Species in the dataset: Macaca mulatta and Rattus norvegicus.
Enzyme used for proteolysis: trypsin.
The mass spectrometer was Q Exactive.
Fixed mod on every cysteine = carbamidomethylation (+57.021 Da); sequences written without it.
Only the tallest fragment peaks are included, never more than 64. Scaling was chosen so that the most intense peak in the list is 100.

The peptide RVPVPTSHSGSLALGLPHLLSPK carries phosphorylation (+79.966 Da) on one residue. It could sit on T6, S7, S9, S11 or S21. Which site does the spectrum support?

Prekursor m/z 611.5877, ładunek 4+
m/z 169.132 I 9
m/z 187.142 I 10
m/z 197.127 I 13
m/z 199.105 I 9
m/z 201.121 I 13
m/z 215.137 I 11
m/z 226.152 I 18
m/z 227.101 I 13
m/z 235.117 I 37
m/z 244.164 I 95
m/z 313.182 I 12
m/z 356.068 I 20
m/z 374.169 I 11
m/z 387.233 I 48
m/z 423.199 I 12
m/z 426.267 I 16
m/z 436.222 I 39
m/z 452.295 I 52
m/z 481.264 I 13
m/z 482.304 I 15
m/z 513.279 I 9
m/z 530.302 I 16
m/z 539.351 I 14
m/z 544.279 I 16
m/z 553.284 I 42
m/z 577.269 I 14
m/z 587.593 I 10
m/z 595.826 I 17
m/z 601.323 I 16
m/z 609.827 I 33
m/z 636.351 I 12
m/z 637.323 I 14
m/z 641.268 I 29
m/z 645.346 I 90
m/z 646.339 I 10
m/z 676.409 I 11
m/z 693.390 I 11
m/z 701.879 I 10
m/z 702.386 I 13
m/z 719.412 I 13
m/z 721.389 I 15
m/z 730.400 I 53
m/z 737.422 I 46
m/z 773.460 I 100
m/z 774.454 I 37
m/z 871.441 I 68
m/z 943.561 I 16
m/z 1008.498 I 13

Modification at S21 explains b13(2+) at 645.346, b15(2+) at 730.400 and y7 at 871.441; modification at S11 does not. Agreement with b13(2+) at 645.346, b15(2+) at 730.400 and y7 at 871.441 is found for S21 but not for S9. Fits S21, not S7: b13(2+) at 645.346, b15(2+) at 730.400 and y7 at 871.441. The modification resides on S21; written in full, RVPVPTSHSGSLALGLPHLLS[Phospho]PK.

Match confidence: high
Peak annotations: 169.132 [int(VP-CO)], 197.127 [int(VP)], 199.105 [int(PT)], 201.121 [int(SL)], 226.152 [y2-H2O], 235.117 [int(PH)], 244.164 [y2], 313.182 [y3-H3PO4], 387.233 [y7-H3PO4(2+)], 426.267 [y4-H3PO4], 436.222 [y7(2+)], 452.295 [b4], 481.264 [b9(2+)], 539.351 [y5-H3PO4], 544.279 [b11-H2O(2+)], 553.284 [b11(2+)], 601.323 [b12-NH3(2+)], 609.827 [b12(2+)], 636.351 [b13-H2O(2+)], 637.323 [y5], 645.346 [b13(2+)], 676.409 [y6-H3PO4], 701.879 [b14(2+)], 702.386 [b14(2+) isotope], 719.412 [b7-H2O], 721.389 [b15-H2O(2+)], 730.400 [b15(2+)], 737.422 [b7], 773.460 [y7-H3PO4], 871.441 [y7], 943.561 [y9-H3PO4]